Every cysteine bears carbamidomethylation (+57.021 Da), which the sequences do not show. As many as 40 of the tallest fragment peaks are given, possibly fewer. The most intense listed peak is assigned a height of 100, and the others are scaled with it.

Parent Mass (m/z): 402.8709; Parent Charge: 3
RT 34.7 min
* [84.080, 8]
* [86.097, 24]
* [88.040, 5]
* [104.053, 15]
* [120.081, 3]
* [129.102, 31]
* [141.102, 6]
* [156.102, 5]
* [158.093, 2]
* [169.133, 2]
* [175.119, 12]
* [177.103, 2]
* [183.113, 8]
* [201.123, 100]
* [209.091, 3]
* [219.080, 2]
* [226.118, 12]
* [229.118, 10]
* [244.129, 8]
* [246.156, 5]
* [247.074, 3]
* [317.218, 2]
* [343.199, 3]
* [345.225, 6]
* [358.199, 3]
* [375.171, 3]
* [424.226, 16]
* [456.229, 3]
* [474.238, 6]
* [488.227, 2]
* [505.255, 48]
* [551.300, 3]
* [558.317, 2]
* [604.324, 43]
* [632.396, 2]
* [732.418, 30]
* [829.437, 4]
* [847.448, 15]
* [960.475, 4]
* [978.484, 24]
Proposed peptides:
- DLMDKVCVAR [confident, 99%]
Elemental formula: C49H87N15O16S2
Monoisotopic mass: 1205.5897 Da
Bond coverage: 8 of 9
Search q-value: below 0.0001
Species: Sordaria macrospora
Neutral mass: 1205.591 Da
Ion assignments: 84.080 immonium K-17; 86.097 immonium L/I; 88.040 a1; 104.053 immonium M; 158.093 y1-17; 175.119 y1; 201.123 a2; 219.080 MD-28 internal; 229.118 b2; 244.129 DK internal; 246.156 y2; 247.074 MD internal; 343.199 DKV internal; 345.225 y3; 358.199 y6-17(2+); 375.171 MDK internal; 424.226 y7(2+); 474.238 MDKV internal; 488.227 y4-17; 505.255 y4; 604.324 y5; 732.418 y6; 829.437 y7-18; 847.448 y7; 960.475 y8-18; 978.484 y8

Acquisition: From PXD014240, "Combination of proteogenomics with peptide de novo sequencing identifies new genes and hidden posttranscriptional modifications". Species sampled: Sordaria macrospora. Digestion enzyme: trypsin.